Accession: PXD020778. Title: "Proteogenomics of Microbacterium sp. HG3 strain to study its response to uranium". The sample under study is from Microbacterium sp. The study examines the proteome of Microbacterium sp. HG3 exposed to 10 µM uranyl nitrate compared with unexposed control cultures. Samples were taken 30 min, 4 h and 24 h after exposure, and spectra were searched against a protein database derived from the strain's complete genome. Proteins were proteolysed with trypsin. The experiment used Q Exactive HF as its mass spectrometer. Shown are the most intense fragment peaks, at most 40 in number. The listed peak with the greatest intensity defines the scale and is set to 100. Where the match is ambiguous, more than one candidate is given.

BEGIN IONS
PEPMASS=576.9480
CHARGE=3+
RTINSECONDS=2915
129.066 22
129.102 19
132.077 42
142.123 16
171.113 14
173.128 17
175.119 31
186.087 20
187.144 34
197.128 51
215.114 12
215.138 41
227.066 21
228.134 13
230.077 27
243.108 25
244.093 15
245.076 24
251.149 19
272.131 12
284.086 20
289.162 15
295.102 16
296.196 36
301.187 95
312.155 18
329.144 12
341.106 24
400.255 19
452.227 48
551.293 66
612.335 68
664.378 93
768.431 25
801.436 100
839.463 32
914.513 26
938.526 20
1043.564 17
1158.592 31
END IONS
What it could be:
1. GGQDGGVDEIHLVYNR [0.99]
Modified residues: none
Bonds covered: 10 of 15
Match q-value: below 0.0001
Neutral mass: 1727.822 Da
Residues whose order the peaks leave open: G1-Q3, D4-V7
Marked peaks: y1 (175.12), a3 (215.11), internal DGG (230.08), b3 (243.11), y2 (289.16), internal DGGV (329.14), b4-NH3 (341.11), y3 (452.23), y4 (551.29), y5 (664.38), y6 (801.44), y7 (914.51), y8 (1043.56), y9 (1158.59)